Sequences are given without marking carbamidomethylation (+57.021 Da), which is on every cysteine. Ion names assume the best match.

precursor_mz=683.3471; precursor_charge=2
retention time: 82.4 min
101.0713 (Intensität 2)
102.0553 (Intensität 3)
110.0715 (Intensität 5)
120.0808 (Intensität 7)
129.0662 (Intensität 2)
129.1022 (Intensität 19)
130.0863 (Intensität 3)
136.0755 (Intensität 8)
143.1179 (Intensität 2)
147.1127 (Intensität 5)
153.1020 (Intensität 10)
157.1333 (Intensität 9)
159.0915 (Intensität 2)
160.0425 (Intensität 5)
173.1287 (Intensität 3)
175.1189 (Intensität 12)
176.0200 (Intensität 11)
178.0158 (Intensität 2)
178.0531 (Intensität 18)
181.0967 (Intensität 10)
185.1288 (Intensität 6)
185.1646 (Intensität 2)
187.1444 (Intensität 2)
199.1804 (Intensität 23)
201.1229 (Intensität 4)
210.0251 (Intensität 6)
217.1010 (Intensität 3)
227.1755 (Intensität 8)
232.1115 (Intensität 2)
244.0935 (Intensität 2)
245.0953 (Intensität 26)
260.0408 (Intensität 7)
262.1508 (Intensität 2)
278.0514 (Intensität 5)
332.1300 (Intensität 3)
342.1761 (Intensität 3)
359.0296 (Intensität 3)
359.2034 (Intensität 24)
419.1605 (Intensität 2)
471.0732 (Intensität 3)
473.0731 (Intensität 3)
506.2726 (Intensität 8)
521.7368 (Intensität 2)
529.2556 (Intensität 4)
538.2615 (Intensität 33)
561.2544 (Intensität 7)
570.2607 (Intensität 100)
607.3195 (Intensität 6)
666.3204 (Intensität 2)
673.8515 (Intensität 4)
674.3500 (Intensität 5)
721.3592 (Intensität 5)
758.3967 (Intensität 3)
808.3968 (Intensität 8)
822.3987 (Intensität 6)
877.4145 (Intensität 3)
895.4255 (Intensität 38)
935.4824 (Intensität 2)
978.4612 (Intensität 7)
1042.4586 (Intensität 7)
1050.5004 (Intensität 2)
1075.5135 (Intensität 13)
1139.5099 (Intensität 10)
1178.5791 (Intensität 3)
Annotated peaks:
| m/z | ion |
|---|---|
| 120.0808 | imm F |
| 175.1189 | y_1 |
| 199.1804 | a_2 |
| 217.1010 | int. PM[+15.9949]-CO |
| 227.1755 | b_2 |
| 245.0953 | int. PM[+15.9949] |
| 262.1508 | y_2 |
| 332.1300 | int. PM[+15.9949]S |
| 342.1761 | y_3-NH3 |
| 359.2034 | y_3 |
| 419.1605 | int. PM[+15.9949]SS |
| 506.2726 | y_4 |
| 521.7368 | y_9++ |
| 538.2615 | y_10-CH4SO++ |
| 561.2544 | y_10-H2O++ |
| 570.2607 | y_10++ |
| 607.3195 | y_5 |
| 721.3592 | y_6 |
| 808.3968 | y_7 |
| 877.4145 | y_8-H2O |
| 895.4255 | y_8 |
| 978.4612 | y_9-CH4SO |
| 1042.4586 | y_9 |
| 1075.5135 | y_10-CH4SO |
| 1139.5099 | y_10 |
Rank 1: LLPM[+15.9949]SSNTFPSR (0.99)
Calculated mass: 1364.6758 Da | Explained intensity: 65% | Source protein: Lymphocyte cytosolic protein 2 (LCP2, Q13094) | Residues: 334-345 | Taxon: Homo sapiens | Order taken from the database: none

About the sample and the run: The sample material stems from Homo sapiens. Sample conditions: strain: primary erythroid progenitor (CFU-E) cells; material: whole cell lysate; clinical group: healthy donor; treatment: unstimulated, growth factor deprived; method: label-free LC-MS/MS, Q Exactive. Fragmentation | HCD.